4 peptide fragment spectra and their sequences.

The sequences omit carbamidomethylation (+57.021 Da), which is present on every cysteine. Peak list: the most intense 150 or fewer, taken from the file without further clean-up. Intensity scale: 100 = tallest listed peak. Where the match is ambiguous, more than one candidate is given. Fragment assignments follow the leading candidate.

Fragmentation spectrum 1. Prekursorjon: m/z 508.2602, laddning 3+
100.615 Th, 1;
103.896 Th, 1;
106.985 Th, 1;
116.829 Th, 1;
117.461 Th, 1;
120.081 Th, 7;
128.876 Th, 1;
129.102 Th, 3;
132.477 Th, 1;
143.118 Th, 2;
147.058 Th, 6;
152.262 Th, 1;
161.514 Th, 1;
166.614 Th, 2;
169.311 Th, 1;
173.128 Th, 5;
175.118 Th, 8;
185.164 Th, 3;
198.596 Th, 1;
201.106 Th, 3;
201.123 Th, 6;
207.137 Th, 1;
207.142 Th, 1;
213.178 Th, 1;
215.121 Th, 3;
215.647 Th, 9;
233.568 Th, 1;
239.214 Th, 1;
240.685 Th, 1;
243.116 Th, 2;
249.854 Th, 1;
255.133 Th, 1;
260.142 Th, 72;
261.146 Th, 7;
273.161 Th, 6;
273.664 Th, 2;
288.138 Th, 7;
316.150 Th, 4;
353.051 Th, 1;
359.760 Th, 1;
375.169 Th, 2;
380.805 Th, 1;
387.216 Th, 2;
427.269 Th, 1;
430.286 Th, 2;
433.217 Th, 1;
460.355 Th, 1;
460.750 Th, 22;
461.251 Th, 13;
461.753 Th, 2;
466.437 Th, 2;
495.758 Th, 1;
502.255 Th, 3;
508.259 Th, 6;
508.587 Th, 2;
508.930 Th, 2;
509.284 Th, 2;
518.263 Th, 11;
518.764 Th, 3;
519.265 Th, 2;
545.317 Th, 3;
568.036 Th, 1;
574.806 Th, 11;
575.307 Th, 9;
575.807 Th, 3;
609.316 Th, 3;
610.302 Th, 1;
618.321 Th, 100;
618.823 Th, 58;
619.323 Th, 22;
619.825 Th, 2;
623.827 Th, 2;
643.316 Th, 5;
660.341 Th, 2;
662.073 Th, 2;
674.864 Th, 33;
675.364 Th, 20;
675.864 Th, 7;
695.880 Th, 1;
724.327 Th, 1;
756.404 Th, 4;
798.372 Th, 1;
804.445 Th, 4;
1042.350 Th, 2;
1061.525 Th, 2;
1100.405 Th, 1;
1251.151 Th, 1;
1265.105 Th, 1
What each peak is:
| m/z | ion |
|---|---|
| 120.081 | imm. F |
| 147.058 | a1 |
| 173.128 | int. LS-28 |
| 175.118 | y1 |
| 201.123 | int. LS |
| 207.137 | y3-17(2+) |
| 215.647 | y3(2+) |
| 260.142 | a2 |
| 261.146 | a2+i |
| 273.161 | y4(2+) |
| 273.664 | y4(2+)+i |
| 288.138 | b2 |
| 316.150 | int. SLD |
| 375.169 | b3 |
| 387.216 | y6(2+) |
| 430.286 | y3 |
| 460.750 | y7(2+) |
| 461.251 | y7(2+)+i |
| 461.753 | y7(2+)+2i |
| 502.255 | prec-18(3+) |
| 508.259 | prec(3+) |
| 518.263 | y8(2+) |
| 518.764 | y8(2+)+i |
| 519.265 | y8(2+)+2i |
| 545.317 | y4 |
| 574.806 | y9(2+) |
| 575.307 | y9(2+)+i |
| 575.807 | y9(2+)+2i |
| 609.316 | y10-18(2+) |
| 618.321 | y10(2+) |
| 618.823 | y10(2+)+i |
| 619.323 | y10(2+)+2i |
| 619.825 | y10(2+)+3i |
| 643.316 | y5-17 |
| 660.341 | y5 |
| 674.864 | y11(2+) |
| 675.364 | y11(2+)+i |
| 675.864 | y11(2+)+2i |
| 756.404 | y6-17 |
Leading candidate: (+43.01)-MLSLDFLDDVRR (confidence 99%)
Theoretical neutral mass: 1521.7610 Da | Error: -1.4 ppm

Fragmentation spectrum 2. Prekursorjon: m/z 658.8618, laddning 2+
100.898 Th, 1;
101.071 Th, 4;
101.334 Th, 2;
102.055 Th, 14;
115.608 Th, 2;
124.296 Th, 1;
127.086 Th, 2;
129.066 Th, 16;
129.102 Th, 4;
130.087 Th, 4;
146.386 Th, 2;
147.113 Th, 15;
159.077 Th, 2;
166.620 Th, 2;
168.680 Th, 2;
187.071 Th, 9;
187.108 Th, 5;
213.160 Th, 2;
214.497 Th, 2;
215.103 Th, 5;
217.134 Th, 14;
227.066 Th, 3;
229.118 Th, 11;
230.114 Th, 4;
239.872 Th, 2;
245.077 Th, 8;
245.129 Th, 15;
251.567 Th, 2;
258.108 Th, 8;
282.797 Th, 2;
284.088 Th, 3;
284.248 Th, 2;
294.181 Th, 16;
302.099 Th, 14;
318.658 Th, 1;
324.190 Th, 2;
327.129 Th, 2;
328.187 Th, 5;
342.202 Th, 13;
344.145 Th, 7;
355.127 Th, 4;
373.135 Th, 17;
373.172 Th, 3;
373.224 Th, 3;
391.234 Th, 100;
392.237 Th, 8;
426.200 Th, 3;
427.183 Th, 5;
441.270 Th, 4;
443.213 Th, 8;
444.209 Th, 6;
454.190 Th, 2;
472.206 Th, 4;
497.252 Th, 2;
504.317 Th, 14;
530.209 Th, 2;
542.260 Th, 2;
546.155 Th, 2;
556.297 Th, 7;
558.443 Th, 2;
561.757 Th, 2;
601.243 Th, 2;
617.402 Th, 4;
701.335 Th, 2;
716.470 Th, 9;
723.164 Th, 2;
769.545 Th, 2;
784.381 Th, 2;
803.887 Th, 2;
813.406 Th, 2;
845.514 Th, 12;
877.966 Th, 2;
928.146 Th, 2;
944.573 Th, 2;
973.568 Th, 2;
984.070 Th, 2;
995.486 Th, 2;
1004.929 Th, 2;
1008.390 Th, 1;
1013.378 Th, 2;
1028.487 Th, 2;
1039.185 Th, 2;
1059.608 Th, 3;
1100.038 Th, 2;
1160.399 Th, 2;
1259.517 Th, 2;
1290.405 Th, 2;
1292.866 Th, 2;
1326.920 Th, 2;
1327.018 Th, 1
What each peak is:
| m/z | ion |
|---|---|
| 101.071 | a2 |
| 102.055 | imm. E |
| 129.066 | b2 |
| 129.102 | y1-18 |
| 130.087 | y1-17 |
| 147.113 | y1 |
| 159.077 | int. GE-28 |
| 187.071 | int. GE |
| 187.108 | int. DV-28 |
| 213.160 | int. VL |
| 215.103 | int. DV |
| 217.134 | int. PF-28 |
| 227.066 | int. ED-18 |
| 229.118 | int. VQ(+0.98) |
| 230.114 | a3 |
| 245.077 | int. ED |
| 245.129 | int. PF |
| 258.108 | b3 |
| 284.088 | int. GED-18 |
| 294.181 | y2 |
| 302.099 | int. GED |
| 328.187 | int. VQ(+0.98)V |
| 342.202 | int. Q(+0.98)VL |
| 344.145 | int. EDV |
| 355.127 | b4-18 |
| 373.135 | b4 |
| 373.224 | y3-18 |
| 391.234 | y3 |
| 392.237 | y3+i |
| 441.270 | int. VQ(+0.98)VL |
| 443.213 | int. DVQ(+0.98)V |
| 444.209 | a5 |
| 454.190 | b5-18 |
| 472.206 | b5 |
| 504.317 | y4 |
| 601.243 | b6 |
| 617.402 | y5 |
| 716.470 | y6 |
| 813.406 | b8 |
| 845.514 | y7 |
| 944.573 | y8 |
| 1059.608 | y9 |
Leading candidate: AGEDVQ(+0.98)VLIPFK (confidence 99%)
Theoretical neutral mass: 1315.7024 Da | Error: +5.1 ppm

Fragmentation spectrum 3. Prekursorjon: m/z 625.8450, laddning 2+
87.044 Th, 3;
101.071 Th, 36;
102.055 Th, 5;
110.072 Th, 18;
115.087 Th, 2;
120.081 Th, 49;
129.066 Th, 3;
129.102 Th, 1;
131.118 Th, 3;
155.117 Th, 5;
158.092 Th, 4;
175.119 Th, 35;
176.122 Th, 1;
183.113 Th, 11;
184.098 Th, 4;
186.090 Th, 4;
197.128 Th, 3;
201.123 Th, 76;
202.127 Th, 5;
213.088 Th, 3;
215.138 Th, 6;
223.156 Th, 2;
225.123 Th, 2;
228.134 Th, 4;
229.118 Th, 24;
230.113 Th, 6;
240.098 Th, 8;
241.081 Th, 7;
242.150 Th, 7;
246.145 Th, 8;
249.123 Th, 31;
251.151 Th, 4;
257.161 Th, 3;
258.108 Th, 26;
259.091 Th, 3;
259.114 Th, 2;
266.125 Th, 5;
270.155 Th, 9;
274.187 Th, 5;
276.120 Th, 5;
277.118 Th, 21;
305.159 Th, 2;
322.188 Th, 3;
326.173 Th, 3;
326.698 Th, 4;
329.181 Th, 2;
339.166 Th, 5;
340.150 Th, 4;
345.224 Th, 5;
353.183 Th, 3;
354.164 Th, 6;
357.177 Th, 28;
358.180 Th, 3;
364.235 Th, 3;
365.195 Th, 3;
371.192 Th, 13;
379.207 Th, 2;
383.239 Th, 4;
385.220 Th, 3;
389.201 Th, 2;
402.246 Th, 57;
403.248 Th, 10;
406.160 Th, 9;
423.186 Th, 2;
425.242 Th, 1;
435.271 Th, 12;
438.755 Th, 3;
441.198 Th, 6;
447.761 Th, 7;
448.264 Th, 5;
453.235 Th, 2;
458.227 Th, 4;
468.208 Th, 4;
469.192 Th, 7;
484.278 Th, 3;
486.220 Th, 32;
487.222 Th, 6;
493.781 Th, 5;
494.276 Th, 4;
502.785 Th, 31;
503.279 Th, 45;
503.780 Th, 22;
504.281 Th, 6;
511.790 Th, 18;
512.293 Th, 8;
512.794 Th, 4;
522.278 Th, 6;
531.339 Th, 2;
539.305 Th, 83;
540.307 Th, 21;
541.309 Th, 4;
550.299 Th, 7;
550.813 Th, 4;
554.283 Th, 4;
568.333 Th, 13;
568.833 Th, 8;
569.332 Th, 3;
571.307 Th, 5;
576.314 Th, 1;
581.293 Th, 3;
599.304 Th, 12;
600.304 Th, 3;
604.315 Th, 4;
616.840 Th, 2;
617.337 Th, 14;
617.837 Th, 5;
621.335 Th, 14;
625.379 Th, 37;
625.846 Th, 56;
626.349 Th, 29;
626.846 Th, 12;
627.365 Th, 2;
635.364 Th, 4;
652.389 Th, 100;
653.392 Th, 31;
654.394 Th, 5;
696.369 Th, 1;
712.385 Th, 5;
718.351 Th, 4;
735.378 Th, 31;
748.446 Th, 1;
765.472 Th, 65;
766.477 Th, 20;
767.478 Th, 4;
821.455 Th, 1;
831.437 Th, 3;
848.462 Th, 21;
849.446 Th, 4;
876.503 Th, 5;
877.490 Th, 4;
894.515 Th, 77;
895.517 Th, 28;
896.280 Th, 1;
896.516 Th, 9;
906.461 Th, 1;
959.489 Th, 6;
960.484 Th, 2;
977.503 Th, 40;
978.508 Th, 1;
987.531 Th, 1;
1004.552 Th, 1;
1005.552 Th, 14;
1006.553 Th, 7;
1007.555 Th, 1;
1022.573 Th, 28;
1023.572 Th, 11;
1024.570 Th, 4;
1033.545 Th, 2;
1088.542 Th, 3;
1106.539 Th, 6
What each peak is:
| m/z | ion |
|---|---|
| 101.071 | imm. Q |
| 102.055 | imm. E |
| 110.072 | imm. H |
| 129.066 | int. GA |
| 158.092 | y1-17 |
| 175.119 | y1 |
| 176.122 | y1+i |
| 201.123 | a2 |
| 202.127 | a2+i |
| 223.156 | int. LH-28 |
| 228.134 | int. GAV |
| 229.118 | b2 |
| 230.113 | int. QE-28 |
| 240.098 | int. QE-18 |
| 242.150 | int. LQ |
| 251.151 | int. LH |
| 257.161 | y2-17 |
| 258.108 | int. QE |
| 259.114 | int. QE+i |
| 266.125 | int. HGA |
| 270.155 | y5(2+) |
| 274.187 | y2 |
| 326.698 | y6(2+) |
| 329.181 | a3 |
| 339.166 | b3-18 |
| 340.150 | b3-17 |
| 345.224 | y3 |
| 353.183 | int. LQE-18 |
| 357.177 | b3 |
| 358.180 | b3+i |
| 364.235 | int. ILH |
| 365.195 | int. HGAV |
| 371.192 | int. LQE |
| 379.207 | int. LHGA |
| 383.239 | y7(2+) |
| 385.220 | y4-17 |
| 402.246 | y4 |
| 403.248 | y4+i |
| 438.755 | y8-18(2+) |
| 447.761 | y8(2+) |
| 448.264 | y8(2+)+i |
| 458.227 | a4 |
| 468.208 | b4-18 |
| 469.192 | b4-17 |
| 484.278 | int. LQEI |
| 486.220 | b4 |
| 487.222 | b4+i |
| 502.785 | y9-18(2+) |
| 503.279 | y9-17(2+) |
| 503.780 | y9-17(2+)+i |
| 504.281 | y9-17(2+)+2i |
| 511.790 | y9(2+) |
| 512.293 | y9(2+)+i |
| 512.794 | y9(2+)+2i |
| 522.278 | y5-17 |
| 539.305 | y5 |
| 540.307 | y5+i |
| 541.309 | y5+2i |
| 568.333 | y10(2+) |
| 568.833 | y10(2+)+i |
| 569.332 | y10(2+)+2i |
| 571.307 | a5 |
| 581.293 | b5-18 |
| 599.304 | b5 |
| 600.304 | b5+i |
| 616.840 | prec-18(2+) |
| 617.337 | prec-17(2+) |
| 617.837 | prec-17(2+)+i |
| 625.846 | prec(2+) |
| 626.349 | prec(2+)+i |
| 626.846 | prec(2+)+2i |
| 635.364 | y6-17 |
| 652.389 | y6 |
| 653.392 | y6+i |
| 654.394 | y6+2i |
| 712.385 | b6 |
| 748.446 | y7-17 |
| 765.472 | y7 |
| 766.477 | y7+i |
| 767.478 | y7+2i |
| 821.455 | a7 |
| 831.437 | b7-18 |
| 849.446 | b7 |
| 876.503 | y8-18 |
| 877.490 | y8-17 |
| 894.515 | y8 |
| 895.517 | y8+i |
| 896.516 | y8+2i |
| 906.461 | b8 |
| 959.489 | b9-18 |
| 960.484 | b9-18+i |
| 977.503 | b9 |
| 978.508 | b9+i |
| 1005.552 | y9-17 |
| 1006.553 | y9-17+i |
| 1007.555 | y9-17+2i |
| 1022.573 | y9 |
| 1023.572 | y9+i |
| 1024.570 | y9+2i |
Leading candidate: N(+0.98)LQEILHGAVR (confidence 99%)
Theoretical neutral mass: 1249.6779 Da | Error: -1.9 ppm

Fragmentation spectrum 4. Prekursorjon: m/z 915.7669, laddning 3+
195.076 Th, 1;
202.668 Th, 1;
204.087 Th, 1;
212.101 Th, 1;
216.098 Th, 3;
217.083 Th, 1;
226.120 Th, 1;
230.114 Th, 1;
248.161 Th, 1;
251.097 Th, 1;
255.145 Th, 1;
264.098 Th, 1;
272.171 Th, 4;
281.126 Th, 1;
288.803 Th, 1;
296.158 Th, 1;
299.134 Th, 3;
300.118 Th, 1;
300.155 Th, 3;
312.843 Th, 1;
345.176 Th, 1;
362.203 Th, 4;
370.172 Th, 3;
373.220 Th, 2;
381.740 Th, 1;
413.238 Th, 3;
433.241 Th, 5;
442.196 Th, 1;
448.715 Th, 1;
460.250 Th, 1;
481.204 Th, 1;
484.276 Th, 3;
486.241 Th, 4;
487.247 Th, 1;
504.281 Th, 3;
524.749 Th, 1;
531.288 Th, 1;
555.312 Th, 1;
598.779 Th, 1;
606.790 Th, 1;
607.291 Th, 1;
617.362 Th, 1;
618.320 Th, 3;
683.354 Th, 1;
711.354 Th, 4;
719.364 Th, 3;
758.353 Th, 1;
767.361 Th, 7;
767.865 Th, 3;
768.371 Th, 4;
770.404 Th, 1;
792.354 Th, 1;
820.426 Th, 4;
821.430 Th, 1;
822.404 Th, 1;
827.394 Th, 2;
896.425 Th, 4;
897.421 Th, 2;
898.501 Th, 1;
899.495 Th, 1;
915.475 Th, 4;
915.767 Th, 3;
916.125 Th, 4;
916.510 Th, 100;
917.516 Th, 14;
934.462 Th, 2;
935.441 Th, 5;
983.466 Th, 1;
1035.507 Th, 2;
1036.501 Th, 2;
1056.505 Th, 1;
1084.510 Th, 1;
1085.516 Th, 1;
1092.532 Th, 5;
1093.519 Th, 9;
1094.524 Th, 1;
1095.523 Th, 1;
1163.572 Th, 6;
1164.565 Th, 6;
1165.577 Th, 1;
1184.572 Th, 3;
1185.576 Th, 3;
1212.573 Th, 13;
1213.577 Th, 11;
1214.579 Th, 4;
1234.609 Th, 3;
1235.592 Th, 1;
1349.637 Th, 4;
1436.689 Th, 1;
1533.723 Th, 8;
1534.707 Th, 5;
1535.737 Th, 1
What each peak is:
| m/z | ion |
|---|---|
| 212.101 | int. TQ-18 |
| 216.098 | b2 |
| 226.120 | int. PQ |
| 230.114 | int. TQ |
| 255.145 | y2-17 |
| 272.171 | y2 |
| 300.118 | int. PSN(+0.98) |
| 373.220 | y3 |
| 442.196 | int. PSN(+0.98)AA |
| 448.715 | b8(2+) |
| 460.250 | y4 |
| 486.241 | b4 |
| 487.247 | b4+i |
| 531.288 | y5 |
| 606.790 | b11(2+) |
| 607.291 | b11(2+)+i |
| 618.320 | y6 |
| 711.354 | b6 |
| 719.364 | y7 |
| 758.353 | y16-18(2+) |
| 767.361 | y16(2+) |
| 767.865 | y16(2+)+i |
| 768.371 | y16(2+)+2i |
| 820.426 | y8 |
| 821.430 | y8+i |
| 827.394 | b16(2+) |
| 896.425 | b8 |
| 897.421 | b8+i |
| 915.767 | prec(3+) |
| 934.462 | y9 |
| 983.466 | b9 |
| 1035.507 | y10 |
| 1084.510 | b10 |
| 1085.516 | b10+i |
| 1092.532 | y11 |
| 1163.572 | y12 |
| 1164.565 | y12+i |
| 1165.577 | y12+2i |
| 1184.572 | a11 |
| 1185.576 | a11+i |
| 1212.573 | b11 |
| 1213.577 | b11+i |
| 1214.579 | b11+2i |
| 1234.609 | y13 |
| 1349.637 | y14 |
| 1436.689 | y15 |
| 1533.723 | y16 |
Leading candidate: SQNRPQGQSTQPSN(+0.98)AAGTNTTSASTPR (confidence 95%)
Theoretical neutral mass: 2744.2710 Da | Error: +2.9 ppm

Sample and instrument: The sample material stems from Homo sapiens. Digestion: trypsin. Fragmentation type: HCD.